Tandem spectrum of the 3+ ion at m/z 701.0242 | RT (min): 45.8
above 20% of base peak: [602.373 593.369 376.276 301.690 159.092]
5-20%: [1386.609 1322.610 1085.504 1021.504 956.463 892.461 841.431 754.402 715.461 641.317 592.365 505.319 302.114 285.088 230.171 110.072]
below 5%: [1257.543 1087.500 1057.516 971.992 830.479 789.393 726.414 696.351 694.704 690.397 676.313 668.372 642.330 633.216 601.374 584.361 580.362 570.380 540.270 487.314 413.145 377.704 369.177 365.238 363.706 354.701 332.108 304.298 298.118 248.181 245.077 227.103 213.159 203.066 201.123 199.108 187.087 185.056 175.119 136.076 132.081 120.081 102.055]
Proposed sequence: [TMT6plex]-YM[Oxidation]TISDEWDIPEK[TMT6plex], probability 99%
Modified residues: a TMT 6/10/11-plex tag on the N-terminus, oxidation on M2 and a TMT 6/10/11-plex tag on K13; Calculated monoisotopic mass: 2100.0491 Da; Error: +0.8 ppm; Source protein: Eukaryotic translation initiation factor 3 subunit B (Eif3b, Q4G061); Taxon: Rattus norvegicus; Observed mass: 2100.051 Da
Identified fragments: 102.055 immonium E; 136.076 immonium Y; 159.092 immonium W; 185.056 internal SD-H2O; 199.108 internal PE-CO; 201.123 internal IS; 203.066 internal SD; 227.103 internal PE; 230.171 tag ion; 245.077 internal DE; 301.690 y3++; 302.114 internal WD; 332.108 internal SDE; 365.238 a1+; 376.276 y1+; 487.314 y2-H2O+; 505.319 y2+; 540.270 b2+; 584.361 y3-H2O+; 602.373 y3+; 641.317 b3+; 715.461 y4+; 754.402 b4+; 830.479 y5+; 841.431 b5+; 892.461 b6-CH4SO+; 956.463 b6+; 1021.504 b7-CH4SO+; 1057.516 a7+; 1085.504 b7+; 1322.610 b9-CH4SO+; 1386.609 b9+

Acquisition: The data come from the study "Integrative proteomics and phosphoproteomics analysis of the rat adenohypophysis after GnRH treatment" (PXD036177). The sample was obtained from Rattus norvegicus. Experimental condition: material: adenohypophysis; multiplexed conditions: negative control and GnRH (gonadorelin) treated. Proteolytic enzyme: trypsin. Run on Q Exactive HF, fragmented with HCD.